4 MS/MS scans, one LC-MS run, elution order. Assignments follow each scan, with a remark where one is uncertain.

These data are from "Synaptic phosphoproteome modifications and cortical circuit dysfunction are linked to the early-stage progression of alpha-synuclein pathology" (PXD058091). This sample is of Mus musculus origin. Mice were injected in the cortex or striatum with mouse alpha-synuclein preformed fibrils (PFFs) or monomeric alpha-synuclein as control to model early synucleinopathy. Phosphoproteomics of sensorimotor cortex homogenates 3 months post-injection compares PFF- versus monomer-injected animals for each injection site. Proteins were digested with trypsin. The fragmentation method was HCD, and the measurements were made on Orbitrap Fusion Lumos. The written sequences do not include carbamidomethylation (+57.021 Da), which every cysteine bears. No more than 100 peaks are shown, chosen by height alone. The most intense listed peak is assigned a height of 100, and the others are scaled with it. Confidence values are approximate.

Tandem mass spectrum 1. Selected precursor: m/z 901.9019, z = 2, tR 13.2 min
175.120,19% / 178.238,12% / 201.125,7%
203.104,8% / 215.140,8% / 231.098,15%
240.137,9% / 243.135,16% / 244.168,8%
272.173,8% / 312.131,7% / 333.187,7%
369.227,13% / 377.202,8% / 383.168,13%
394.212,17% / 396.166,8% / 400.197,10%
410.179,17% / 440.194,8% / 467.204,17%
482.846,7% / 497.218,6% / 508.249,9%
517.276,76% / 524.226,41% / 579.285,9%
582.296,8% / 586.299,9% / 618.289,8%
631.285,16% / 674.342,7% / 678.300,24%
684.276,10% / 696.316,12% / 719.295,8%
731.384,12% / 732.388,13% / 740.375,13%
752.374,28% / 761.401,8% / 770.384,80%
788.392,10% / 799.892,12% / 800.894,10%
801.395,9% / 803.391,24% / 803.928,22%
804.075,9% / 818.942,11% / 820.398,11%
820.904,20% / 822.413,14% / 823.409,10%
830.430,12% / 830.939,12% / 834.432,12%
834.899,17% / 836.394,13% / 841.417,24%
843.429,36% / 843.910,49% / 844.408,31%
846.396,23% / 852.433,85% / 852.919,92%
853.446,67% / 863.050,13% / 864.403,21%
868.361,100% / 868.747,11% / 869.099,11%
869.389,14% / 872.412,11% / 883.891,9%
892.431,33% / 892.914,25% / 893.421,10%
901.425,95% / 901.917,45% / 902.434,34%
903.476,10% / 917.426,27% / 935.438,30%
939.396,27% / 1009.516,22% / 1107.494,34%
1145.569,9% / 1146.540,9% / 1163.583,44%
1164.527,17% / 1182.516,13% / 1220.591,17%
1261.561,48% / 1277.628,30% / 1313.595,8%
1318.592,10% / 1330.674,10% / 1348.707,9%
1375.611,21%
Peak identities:
ion	m/z
y1 +R	175.120
y3 +SA	333.187
y5 +PS	517.276
y6 +S[+79.9663]	684.276
y8 +PS	868.361
y9 +A	939.396
y11 +PA	1107.494
y12 +G	1164.527
y13 +P	1261.561
y13++	631.285
y14 +G	1318.592
y15 +G	1375.611
b11	696.316
b13 +PA	864.403
b14 +A	935.438
y6-H3PO4	586.299
y8-H3PO4	770.384
y9-H3PO4	841.417
y11-H3PO4	1009.516
y13-H3PO4	1163.583
y13-H3PO4++	582.296
y14-H3PO4	1220.591
y15-H3PO4	1277.628
b7-H2O	410.179
b8-H2O	467.204
b9-H2O	524.226
b11-H2O	678.300
b13-H2O	846.396
b14-H2O	917.426
parent-H3PO4++	852.919
PAA internal	240.137
PGPAA internal	394.212
First choice: AGGGGGAGGPGPAAPSS[+79.9663]PSSAR
Match confidence: 98%
Modifications: phosphorylation on S17
Precursor mass error: +8.2 ppm
Backbone bonds with an ion: 11 of 21

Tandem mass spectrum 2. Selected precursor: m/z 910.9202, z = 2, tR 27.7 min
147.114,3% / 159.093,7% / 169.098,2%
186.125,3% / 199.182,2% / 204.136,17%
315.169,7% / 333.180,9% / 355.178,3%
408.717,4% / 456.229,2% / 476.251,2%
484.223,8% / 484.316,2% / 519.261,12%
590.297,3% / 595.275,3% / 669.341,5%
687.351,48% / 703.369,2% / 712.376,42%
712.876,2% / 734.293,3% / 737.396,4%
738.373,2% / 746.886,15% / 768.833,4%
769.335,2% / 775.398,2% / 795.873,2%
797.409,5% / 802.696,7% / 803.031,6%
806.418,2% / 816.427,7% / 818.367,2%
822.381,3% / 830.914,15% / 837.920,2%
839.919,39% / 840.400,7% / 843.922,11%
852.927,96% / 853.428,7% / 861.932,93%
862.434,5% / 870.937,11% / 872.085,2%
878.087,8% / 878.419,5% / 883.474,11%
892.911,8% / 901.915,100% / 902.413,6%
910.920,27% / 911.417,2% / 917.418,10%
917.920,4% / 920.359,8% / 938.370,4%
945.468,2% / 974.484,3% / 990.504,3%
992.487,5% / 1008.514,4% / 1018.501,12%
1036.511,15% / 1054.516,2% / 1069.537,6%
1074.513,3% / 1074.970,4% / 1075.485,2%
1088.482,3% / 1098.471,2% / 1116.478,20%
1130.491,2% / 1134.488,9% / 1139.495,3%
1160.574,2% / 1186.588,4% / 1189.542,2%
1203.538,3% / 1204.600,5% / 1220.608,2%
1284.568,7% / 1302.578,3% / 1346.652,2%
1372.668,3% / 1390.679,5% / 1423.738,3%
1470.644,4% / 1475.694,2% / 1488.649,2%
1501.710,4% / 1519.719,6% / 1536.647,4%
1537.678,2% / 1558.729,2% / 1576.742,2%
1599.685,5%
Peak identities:
ion	m/z
y1 +K	147.114
y2 +G	204.136
y3 +E	333.180
y4 +W	519.261
y5 +A	590.297
y6 +P	687.351
y8 +PV	883.474
y10 +GE	1069.537
y13 +PTR	1423.738
y13++	712.376
y14++ +S[+79.9663]	795.873
b8	938.370
b10 +PV	1134.488
b12 +PA	1302.578
b13 +W	1488.649
y2-H2O	186.125
y3-H2O	315.169
y6-H2O	669.341
y13-H2O++	703.369
y14-H3PO4++	746.886
y15-H3PO4++	797.409
b6-H2O	734.293
b8-H2O	920.359
b10-H3PO4	1036.511
b10-H2O	1116.478
b12-H3PO4	1204.600
b12-H2O	1284.568
b13-H3PO4	1390.679
b13-H2O	1470.644
b14-H3PO4	1519.719
b14-H2O	1599.685
b15-H3PO4	1576.742
parent-H3PO4++	861.932
parent-H2O++	901.915
parent++	910.920
PA internal	169.098
PAW internal	355.178
PAWE internal	484.223
imm W	159.093
y13++ M+1	712.876
parent-H3PO4++ M+1	862.434
parent-H2O++ M+1	902.413
parent++ M+1	911.417
First choice: ETS[+79.9663]PTRGEPVPAWEGK
Match confidence: 99%
Modifications: phosphorylation on S3
Precursor mass error: +6.4 ppm
Backbone bonds with an ion: 10 of 15

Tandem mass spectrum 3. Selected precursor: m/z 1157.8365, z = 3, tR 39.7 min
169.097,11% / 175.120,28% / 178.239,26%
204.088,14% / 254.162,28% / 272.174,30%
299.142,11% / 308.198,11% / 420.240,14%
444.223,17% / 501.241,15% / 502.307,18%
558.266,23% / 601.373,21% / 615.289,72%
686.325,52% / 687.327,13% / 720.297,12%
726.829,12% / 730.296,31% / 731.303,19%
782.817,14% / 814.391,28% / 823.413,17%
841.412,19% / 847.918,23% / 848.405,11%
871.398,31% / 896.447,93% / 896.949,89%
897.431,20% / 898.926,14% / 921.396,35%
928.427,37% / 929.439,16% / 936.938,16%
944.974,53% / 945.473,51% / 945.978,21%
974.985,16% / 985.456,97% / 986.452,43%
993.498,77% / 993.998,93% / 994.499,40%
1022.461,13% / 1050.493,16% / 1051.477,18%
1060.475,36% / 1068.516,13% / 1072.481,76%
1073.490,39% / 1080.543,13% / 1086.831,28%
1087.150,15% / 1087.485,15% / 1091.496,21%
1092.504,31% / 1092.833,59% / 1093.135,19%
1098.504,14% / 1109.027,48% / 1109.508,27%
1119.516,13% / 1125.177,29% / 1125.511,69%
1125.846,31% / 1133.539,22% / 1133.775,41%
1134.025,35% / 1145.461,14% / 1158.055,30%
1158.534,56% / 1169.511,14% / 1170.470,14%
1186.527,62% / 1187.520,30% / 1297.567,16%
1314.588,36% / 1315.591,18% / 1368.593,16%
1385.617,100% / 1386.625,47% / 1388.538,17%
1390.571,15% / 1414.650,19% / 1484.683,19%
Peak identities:
ion	m/z
y1 +R	175.120
y4 +PGD	444.223
y5 +G	501.241
y6 +G	558.266
y7 +G	615.289
y8 +A	686.325
y10 +GA	814.391
y11 +G	871.398
y12 +G	928.427
y13 +G	985.456
y14 +S	1072.481
y15 +N	1186.527
y16 +Q	1314.588
y17 +A	1385.617
y18 +V	1484.683
y20++ +PL	847.918
y21++ +P	896.447
y22++ +P	944.974
y23++ +P	993.498
y25++ +SS	1080.543
y15-NH3	1169.511
y16-NH3	1297.567
y17-NH3	1368.593
b15-H3PO4	1388.538
a2	299.142
parent-H3PO4+++	1125.177
PPL internal	308.198
PPPPL internal	502.307
PPPPLV internal	601.373
y8 M+1	687.327
y21++ M+1	896.949
y22++ M+1	945.473
y22++ M+2	945.978
y13 M+1	986.452
y23++ M+1	993.998
y23++ M+2	994.499
y14 M+1	1073.490
parent-H3PO4+++ M+1	1125.511
parent-H3PO4+++ M+2	1125.846
y16 M+1	1315.591
y17 M+1	1386.625
First choice: YYSEGES[+79.9663]AGGGSSSSPPPPLVAQNSGGGGAAGGGPGDR
Match confidence: 35%
Also possible: YYS[+79.9663]EGESAGGGSSSSPPPPLVAQNSGGGGAAGGGPGDR (prob. 30%); YYSEGESAGGGSSSS[+79.9663]PPPPLVAQNSGGGGAAGGGPGDR (prob. 10%); YYSEGESAGGGSS[+79.9663]SSPPPPLVAQNSGGGGAAGGGPGDR (prob. 10%)
The doubt is over which residue is modified.

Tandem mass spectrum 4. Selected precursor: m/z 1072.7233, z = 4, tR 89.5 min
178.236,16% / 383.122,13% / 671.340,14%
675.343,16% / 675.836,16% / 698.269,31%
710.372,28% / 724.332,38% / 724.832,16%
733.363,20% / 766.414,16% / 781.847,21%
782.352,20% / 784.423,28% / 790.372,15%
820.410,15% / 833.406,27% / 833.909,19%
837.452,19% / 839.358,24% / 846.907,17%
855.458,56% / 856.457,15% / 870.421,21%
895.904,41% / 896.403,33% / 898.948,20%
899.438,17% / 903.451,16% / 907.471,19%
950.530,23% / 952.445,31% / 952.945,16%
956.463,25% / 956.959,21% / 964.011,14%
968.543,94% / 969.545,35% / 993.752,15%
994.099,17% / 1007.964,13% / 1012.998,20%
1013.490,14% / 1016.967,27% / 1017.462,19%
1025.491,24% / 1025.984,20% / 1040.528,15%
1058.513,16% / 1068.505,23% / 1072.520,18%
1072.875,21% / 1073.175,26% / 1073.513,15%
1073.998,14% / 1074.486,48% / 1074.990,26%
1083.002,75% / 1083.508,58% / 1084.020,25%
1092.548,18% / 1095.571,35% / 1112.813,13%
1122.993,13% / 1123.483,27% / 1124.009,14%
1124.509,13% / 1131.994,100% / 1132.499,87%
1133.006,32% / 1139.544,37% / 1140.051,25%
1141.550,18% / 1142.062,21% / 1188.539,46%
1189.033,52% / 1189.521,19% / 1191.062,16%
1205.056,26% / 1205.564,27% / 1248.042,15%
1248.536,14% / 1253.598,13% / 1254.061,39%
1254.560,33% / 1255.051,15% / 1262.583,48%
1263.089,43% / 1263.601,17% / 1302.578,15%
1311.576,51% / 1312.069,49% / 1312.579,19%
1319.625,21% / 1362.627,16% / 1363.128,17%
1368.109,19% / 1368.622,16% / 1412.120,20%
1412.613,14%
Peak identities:
ion	m/z
y6	733.363
y7 +H	870.421
y9 +PK	1095.571
y10 +S[+79.9663]	1262.583
y12++ +GQ	724.332
y13++ +D	781.847
y14++ +D	839.358
y15++ +L	895.904
y16++ +I	952.445
y17++ +E	1016.967
y18++ +D	1074.486
y19++ +D	1131.994
y20++ +I	1188.539
y21++ +M	1254.061
y22++ +D	1311.576
y23++ +L	1368.109
b7	671.340
b8 +L	784.423
b9 +A	855.458
b10 +L	968.543
y12-H3PO4++	675.343
y14-H3PO4++	790.372
y15-H3PO4++	846.907
y16-H3PO4++	903.451
y17-H2O++	1007.964
y18-H3PO4++	1025.491
y19-H3PO4++	1083.002
y19-H2O++	1122.993
y19-NH3++	1123.483
y20-H3PO4++	1139.544
y21-H3PO4++	1205.056
y22-H2O++	1302.578
y24-H3PO4++	1362.627
b8-H2O	766.414
b9-H2O	837.452
b10-H2O	950.530
y12++ M+1	724.832
y13++ M+1	782.352
b9 M+1	856.457
y15++ M+1	896.403
y16++ M+1	952.945
b10 M+1	969.545
y17++ M+1	1017.462
y18++ M+1	1074.990
y19-H3PO4++ M+1	1083.508
y19++ M+1	1132.499
y19++ M+2	1133.006
y20-H3PO4++ M+1	1140.051
y20++ M+1	1189.033
y21-H3PO4++ M+1	1205.564
y21++ M+1	1254.560
y21++ M+2	1255.051
y22++ M+1	1312.069
y22++ M+2	1312.579
y24-H3PO4++ M+1	1363.128
y23++ M+1	1368.622
First choice: TPGLSQSLALSS[+79.9663]DESLDMIDDEILDDGQS[+79.9663]PKHTQSQNR
Match confidence: 70%
Also possible: TPGLSQSLALS[+79.9663]SDESLDMIDDEILDDGQS[+79.9663]PKHTQSQNR (prob. 15%); TPGLSQSLALSSDES[+79.9663]LDMIDDEILDDGQS[+79.9663]PKHTQSQNR (prob. 15%)
The doubt is over which residue is modified.